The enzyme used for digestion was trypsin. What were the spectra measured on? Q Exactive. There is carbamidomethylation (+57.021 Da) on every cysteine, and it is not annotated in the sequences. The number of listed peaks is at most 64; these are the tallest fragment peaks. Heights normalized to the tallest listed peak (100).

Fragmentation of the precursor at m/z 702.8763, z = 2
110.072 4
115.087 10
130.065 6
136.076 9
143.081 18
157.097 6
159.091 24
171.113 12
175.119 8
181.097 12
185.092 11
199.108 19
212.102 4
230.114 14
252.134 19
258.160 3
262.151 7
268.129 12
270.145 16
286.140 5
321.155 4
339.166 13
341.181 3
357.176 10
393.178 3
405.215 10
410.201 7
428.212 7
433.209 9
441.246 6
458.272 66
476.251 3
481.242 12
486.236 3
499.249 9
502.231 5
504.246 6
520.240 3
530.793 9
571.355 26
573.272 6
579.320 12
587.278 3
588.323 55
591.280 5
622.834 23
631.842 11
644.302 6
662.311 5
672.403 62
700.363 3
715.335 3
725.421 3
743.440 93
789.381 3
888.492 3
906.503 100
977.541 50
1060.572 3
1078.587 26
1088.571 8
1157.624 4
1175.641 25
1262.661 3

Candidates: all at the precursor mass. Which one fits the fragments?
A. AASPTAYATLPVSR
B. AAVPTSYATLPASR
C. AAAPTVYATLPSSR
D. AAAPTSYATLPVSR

Answer: A
Matched b and y ions: 18 for A, 5 for B, 5 for C and 12 for D.

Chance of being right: 99%
Identified fragments:
115.087 a2
136.076 Imm-Y
143.081 b2
157.097 SP-CO internal
171.113 PT-CO internal
175.119 y1
181.097 PT-H2O internal
185.092 SP internal
199.108 PT internal
212.102 b3-H2O
230.114 b3
252.134 PTA-H2O internal
262.151 y2
268.129 SPT-H2O internal
270.145 PTA internal
286.140 SPT internal
357.176 ASPT internal
410.201 b5-H2O
428.212 b5
433.209 PTAY internal
441.246 y4-NH3
458.272 y4
481.242 b6-H2O
499.249 b6
504.246 PTAYA internal
530.793 y10-H2O++
571.355 y5
579.320 y11-H2O++
588.323 y11++
622.834 y12-H2O++
631.842 y12++
644.302 b7-H2O
662.311 b7
672.403 y6
715.335 b8-H2O
743.440 y7
888.492 y8-H2O
906.503 y8
977.541 y9
1060.572 y10-H2O
1078.587 y10
1157.624 y11-H2O
1175.641 y11
1262.661 y12